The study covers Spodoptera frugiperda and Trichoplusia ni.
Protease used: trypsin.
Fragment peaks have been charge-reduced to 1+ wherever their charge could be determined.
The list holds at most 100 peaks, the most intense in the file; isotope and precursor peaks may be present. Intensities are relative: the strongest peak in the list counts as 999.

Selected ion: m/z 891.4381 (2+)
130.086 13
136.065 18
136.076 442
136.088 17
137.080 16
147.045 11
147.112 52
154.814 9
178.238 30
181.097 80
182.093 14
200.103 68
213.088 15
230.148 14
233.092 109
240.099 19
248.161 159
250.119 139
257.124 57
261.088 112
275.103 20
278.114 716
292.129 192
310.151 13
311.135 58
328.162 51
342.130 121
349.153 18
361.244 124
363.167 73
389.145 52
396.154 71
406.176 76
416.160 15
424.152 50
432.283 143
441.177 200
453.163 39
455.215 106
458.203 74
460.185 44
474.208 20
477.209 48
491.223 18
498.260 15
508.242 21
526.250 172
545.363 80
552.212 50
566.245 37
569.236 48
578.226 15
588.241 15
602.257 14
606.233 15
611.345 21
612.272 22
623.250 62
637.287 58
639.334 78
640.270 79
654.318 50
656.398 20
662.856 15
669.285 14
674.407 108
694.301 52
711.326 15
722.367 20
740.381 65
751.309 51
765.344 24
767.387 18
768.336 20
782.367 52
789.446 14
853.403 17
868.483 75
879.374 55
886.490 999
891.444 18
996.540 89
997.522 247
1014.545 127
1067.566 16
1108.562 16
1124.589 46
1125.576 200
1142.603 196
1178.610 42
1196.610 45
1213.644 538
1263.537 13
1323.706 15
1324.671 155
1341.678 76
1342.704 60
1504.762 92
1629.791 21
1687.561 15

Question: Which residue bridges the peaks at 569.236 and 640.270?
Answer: It works out to 71.034, which fits alanine (A) (residue mass 71.037).

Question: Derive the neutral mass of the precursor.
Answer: 1780.862 Da, which is the difference m/z − 1.00728 multiplied by 2.

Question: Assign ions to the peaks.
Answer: y1 at 147.11, y2 at 248.16, y3 at 361.24, y4 at 432.28, y5 at 545.36, y6 at 674.41, y7 at 789.45, y8 at 886.49, y9 at 1014.55, y10 at 1142.60, y11 at 1213.64, y13 at 1504.76, b2 at 278.11, b3 at 441.18, b4 at 569.24, b5 at 640.27, b6 at 768.34, y1-NH3 at 130.09, y2-H2O at 230.15, y6-H2O at 656.40, y8-H2O at 868.48, y9-H2O at 996.54, y9-NH3 at 997.52, y10-H2O at 1124.59, y10-NH3 at 1125.58, y11-NH3 at 1196.61, y12-H2O at 1323.71, y12-NH3 at 1324.67, b2-NH3 at 261.09, b3-NH3 at 424.15, b4-NH3 at 552.21, b5-NH3 at 623.25, b6-NH3 at 751.31, b7-NH3 at 879.37, a2 at 250.12, parent++ at 891.44, int(QA) at 200.10, int(PD) at 213.09, int(QQ) at 257.12, int(YQ) at 292.13, int(QAQ) at 328.16, int(PDE) at 342.13, int(YQA) at 363.17, int(PDEL) at 455.22, int(NYQA) at 477.21, int(YQAQ) at 491.22, int(PDELA) at 526.25, int(PDELAL) at 639.33, imm. Y at 136.08, imm. Y isotope at 137.08

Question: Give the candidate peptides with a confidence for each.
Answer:
1. YNYQAQQPDELALTK, 99%